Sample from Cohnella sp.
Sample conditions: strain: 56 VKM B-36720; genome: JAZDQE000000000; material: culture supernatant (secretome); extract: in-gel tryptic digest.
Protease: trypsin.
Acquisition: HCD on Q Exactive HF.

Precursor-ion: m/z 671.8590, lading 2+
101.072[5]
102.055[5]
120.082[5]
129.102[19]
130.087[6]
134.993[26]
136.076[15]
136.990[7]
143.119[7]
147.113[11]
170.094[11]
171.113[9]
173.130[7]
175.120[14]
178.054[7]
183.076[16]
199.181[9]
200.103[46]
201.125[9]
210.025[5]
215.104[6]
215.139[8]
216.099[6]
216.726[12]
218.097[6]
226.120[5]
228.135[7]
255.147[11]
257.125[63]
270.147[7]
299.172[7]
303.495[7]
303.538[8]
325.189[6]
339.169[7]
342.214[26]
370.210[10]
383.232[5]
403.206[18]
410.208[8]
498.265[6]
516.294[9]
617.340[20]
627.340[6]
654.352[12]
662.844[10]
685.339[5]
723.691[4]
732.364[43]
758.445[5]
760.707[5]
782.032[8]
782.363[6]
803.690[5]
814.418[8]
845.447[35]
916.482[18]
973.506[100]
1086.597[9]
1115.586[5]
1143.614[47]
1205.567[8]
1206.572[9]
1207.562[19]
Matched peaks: 175.120 [y1] | 403.206 [y5] | 516.294 [y6] | 617.340 [y7] | 732.364 [y8] | 845.447 [y9] | 916.482 [y10] | 973.506 [y11] | 1086.597 [y12] | 1143.614 [y13] | 200.103 [b2] | 257.125 [b3] | 370.210 [b4] | 498.265 [b6] | 627.340 [y14-H2O++] | 183.076 [b2-NH3] | 410.208 [b5-NH3] | 342.214 [a4] | 662.844 [p-H2O++] | 143.119 [int(GI-CO)] | 171.113 [int(GI)] | 215.139 [int(TI)] | 228.135 [int(GIG)] | 299.172 [int(QGI)] | 101.072 [Imm-Q]
Call: AQGIGAIDTIGGGGR [0.99]
Modifications: none
Formula: C55H95N19O20
Backbone bonds with an ion: 10 of 14
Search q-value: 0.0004
Measured neutral mass: 1341.703 Da
Order taken from the database: A1-Q2